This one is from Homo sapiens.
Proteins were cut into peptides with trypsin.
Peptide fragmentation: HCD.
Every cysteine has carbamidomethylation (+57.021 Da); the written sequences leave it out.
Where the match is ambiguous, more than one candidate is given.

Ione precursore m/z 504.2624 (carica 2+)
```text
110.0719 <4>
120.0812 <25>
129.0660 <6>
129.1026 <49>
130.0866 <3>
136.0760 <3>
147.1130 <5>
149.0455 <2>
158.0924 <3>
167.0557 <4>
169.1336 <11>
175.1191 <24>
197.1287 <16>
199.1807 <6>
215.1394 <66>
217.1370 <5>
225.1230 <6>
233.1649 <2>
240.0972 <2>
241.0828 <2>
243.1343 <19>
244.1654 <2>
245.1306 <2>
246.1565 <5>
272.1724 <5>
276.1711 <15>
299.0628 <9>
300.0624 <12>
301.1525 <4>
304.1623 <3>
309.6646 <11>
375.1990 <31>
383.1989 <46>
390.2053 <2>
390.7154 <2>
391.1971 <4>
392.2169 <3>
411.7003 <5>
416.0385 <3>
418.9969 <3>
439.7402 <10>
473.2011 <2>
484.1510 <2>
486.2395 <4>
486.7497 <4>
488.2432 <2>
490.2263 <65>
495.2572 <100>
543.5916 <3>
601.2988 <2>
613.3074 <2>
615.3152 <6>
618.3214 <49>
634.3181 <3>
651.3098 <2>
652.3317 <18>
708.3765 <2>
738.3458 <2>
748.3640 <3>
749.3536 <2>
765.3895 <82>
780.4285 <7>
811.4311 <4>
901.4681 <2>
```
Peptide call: EIFKDAER (confidence 99%)
Modified residues: none
Chemical formula: C44H70N12O15
Theoretical neutral mass: 1006.5084 Da
Precursor error: +1.9 ppm
Explained intensity: 71%
Protein match: Coagulation factor VII (F7, P08709)
Protein's organism: Homo sapiens
Measured neutral mass: 1006.510 Da
Residues whose order the peaks leave open: none
Labelled peaks:
- 495.26: precursor-H2O++
- 765.39: y6
- 215.14: a2
- 490.23: y4
- 618.32: y5
- 383.20: y6++
- 375.20: y3
- 120.08: imm. F
- 175.12: y1
- 243.13: b2
- 276.17: internal-FK
- 309.66: y5++
- 439.74: y7++
- 225.12: b2-H2O
- 615.32: b5-H2O
- 391.20: internal-FKD
- 301.15: y5-NH3++
- 158.09: y1-NH3
- 748.36: y6-NH3
- 304.16: y2
- 390.21: b3
- 473.20: y4-NH3
- 601.30: y5-NH3